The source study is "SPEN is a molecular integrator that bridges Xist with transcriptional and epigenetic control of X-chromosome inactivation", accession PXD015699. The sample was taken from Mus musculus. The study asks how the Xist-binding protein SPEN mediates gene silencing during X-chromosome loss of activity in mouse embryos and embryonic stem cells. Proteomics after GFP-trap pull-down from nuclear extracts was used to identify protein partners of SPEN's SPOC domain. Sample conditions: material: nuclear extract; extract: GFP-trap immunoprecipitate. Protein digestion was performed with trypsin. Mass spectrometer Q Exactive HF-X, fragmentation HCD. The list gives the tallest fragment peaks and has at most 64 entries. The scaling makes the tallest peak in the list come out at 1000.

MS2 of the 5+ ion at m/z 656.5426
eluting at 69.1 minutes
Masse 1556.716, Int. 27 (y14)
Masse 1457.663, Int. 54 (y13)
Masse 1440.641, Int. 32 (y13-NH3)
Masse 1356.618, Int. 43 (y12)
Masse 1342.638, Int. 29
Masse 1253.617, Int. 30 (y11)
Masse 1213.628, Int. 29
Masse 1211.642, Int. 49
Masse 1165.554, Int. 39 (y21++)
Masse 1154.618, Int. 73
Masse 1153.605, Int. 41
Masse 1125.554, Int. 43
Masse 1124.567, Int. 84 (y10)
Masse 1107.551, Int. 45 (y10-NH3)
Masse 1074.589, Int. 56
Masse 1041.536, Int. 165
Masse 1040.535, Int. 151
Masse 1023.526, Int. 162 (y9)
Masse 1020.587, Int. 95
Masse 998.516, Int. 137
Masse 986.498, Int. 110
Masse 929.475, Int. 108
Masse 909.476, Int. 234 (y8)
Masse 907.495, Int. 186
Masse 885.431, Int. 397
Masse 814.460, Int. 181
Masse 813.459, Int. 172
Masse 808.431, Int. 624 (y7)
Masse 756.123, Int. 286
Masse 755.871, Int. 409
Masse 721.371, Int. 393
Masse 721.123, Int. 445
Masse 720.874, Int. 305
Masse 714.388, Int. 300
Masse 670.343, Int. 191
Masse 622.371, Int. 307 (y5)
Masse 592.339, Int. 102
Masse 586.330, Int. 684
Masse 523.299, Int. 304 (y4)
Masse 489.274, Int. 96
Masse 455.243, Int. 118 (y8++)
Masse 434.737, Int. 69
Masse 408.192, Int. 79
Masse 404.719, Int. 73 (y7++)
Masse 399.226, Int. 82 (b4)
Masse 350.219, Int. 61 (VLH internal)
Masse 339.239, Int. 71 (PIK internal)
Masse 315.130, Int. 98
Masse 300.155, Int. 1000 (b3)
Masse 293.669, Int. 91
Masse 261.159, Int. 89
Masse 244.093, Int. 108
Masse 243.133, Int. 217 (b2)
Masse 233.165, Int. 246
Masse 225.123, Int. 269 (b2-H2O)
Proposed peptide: [+42.0106]-SIGVPIKVLHEAEGHIVTCETNTGEVYRGK
Match confidence: strong, 90%
Elemental formula: C143H232N40O46S | Monoisotopic mass: 3277.6765 Da | Mass error: +0.0 ppm | Bond coverage: 14 of 29 | Protein match: Small nuclear ribonucleoprotein Sm D3 (Snrpd3, P62320) | Location: 2-31 | Protein's organism: Mus musculus | Measured neutral mass: 3277.677 Da